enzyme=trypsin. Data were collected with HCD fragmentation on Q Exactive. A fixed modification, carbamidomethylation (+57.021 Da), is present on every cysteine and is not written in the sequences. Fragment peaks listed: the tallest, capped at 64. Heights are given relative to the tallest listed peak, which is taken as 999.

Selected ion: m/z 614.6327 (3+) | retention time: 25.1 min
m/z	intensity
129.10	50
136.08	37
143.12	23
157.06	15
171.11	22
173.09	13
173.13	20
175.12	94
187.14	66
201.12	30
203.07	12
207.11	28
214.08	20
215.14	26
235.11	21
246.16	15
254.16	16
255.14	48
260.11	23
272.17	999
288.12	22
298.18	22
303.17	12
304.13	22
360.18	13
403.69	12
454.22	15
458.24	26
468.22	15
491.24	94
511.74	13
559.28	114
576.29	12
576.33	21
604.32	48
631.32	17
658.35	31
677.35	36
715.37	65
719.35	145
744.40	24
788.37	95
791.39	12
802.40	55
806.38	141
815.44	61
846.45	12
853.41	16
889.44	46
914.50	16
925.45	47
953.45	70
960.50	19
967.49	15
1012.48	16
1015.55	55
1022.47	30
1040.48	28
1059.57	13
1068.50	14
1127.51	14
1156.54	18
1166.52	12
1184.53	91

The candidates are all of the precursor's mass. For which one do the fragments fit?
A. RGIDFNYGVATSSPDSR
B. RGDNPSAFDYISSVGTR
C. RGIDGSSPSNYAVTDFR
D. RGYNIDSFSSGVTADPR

RGYNIDSFSSGVTADPR, choice D. How many b and y ions match? 1 for A, 1 for B, 1 for C and 18 for D.

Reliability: 0.99
Interpreted peaks: 136.08 imm Y, 173.09 int TA, 173.13 int VT-CO, 175.12 y1+, 201.12 int VT, 203.07 int DS, 207.11 int SF-CO, 235.11 int SF, 254.16 y2-H2O+, 255.14 y2-NH3+, 272.17 y2+, 288.12 int TAD, 360.18 b6++, 403.69 b7++, 458.24 y4+, 468.22 b8-H2O++, 491.24 b4+, 511.74 b9-H2O++, 559.28 y5+, 576.33 a5+, 604.32 b5+, 658.35 y6+, 715.37 y7+, 719.35 b6+, 788.37 b7-H2O+, 802.40 y8+, 806.38 b7+, 889.44 y9+, 925.45 a8+, 953.45 b8+, 1012.48 a9+, 1022.47 b9-H2O+, 1040.48 b9+, 1127.51 b10+, 1156.54 a11+, 1166.52 b11-H2O+, 1184.53 b11+